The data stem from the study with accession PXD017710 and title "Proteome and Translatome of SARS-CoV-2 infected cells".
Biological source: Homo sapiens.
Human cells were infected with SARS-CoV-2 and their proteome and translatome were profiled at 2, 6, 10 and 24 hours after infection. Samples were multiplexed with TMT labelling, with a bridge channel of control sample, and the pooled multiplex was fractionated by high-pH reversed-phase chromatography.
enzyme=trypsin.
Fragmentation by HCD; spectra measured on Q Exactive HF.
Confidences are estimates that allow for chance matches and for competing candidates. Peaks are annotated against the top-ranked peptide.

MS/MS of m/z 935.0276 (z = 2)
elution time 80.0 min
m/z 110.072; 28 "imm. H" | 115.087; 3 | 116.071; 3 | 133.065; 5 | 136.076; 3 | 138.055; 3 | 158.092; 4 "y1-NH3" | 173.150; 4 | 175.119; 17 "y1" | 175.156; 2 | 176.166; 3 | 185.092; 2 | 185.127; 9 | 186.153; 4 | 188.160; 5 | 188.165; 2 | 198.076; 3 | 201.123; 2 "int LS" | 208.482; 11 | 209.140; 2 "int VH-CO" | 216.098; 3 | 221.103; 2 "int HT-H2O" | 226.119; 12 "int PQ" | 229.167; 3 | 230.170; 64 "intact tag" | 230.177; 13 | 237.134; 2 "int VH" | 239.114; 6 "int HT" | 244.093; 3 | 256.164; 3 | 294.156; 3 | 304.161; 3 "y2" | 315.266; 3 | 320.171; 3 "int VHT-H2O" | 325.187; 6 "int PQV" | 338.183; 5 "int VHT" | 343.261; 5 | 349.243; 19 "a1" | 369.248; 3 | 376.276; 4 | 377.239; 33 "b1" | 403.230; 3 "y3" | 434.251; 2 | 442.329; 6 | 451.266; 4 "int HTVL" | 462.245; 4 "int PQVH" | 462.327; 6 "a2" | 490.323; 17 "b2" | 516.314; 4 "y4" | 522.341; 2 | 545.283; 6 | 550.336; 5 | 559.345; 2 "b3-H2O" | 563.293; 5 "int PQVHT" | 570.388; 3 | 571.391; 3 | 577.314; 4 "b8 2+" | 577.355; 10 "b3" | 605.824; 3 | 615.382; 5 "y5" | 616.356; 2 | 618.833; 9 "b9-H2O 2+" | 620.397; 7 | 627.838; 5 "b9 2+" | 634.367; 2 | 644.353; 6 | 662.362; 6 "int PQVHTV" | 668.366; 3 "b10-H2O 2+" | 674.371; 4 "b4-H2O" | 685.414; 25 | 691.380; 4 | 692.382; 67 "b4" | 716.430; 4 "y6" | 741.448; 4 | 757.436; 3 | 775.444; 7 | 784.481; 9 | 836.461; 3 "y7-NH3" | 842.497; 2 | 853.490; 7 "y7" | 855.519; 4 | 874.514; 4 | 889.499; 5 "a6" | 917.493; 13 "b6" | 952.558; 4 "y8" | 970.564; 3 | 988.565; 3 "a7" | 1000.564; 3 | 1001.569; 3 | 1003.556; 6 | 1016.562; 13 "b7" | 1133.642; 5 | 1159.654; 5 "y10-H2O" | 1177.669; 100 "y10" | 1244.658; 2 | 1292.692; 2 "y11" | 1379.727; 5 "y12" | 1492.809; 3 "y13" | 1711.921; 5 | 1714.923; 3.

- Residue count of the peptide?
  Length: 14 residues.

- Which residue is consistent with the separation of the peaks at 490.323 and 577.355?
  The two peaks differ by 87.032; this matches serine (S), residue mass 87.032.

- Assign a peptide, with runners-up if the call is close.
  [TMT6plex]-FLSDPQVHTVLVER
Assignment confidence: 0.99
Also possible: n/a

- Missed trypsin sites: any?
  No site was missed.

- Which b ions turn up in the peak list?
  b1, b2, b3, b4, b6, b7, b8 and b9.

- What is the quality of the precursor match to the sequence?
  The calculated value is m/z 935.0252, and the resulting error is +2.5 ppm.

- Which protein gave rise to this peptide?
  Cytoplasmic dynein 1 heavy chain 1 (DYNC1H1, Q14204), residues 68 to 81.